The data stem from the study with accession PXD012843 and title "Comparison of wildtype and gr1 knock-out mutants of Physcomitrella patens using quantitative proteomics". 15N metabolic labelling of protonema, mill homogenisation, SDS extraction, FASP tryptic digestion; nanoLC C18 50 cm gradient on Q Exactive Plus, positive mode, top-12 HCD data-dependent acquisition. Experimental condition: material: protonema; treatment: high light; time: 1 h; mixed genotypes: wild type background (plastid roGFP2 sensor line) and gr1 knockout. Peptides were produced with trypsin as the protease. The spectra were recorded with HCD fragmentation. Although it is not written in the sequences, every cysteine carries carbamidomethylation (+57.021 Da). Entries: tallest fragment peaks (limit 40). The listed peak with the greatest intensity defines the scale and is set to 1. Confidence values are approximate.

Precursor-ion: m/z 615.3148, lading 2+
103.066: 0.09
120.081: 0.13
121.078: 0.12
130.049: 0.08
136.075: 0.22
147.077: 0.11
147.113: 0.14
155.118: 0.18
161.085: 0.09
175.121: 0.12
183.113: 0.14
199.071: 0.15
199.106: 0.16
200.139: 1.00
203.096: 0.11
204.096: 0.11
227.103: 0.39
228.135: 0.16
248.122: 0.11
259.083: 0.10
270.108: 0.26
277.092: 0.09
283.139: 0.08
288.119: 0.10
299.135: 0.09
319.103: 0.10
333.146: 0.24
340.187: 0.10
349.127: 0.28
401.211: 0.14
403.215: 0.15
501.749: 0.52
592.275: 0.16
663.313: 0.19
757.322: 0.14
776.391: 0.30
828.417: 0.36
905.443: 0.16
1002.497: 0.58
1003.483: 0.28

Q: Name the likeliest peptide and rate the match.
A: NLPELAGCEVK
Assignment confidence: very high, 99%

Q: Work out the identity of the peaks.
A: 147.113 = y1+, 200.139 = a2+, 228.135 = b2+, 340.187 = int. LPE, 501.749 = y9++, 592.275 = y5+, 663.313 = y6+, 776.391 = y7+, 905.443 = y8+, 1002.497 = y9+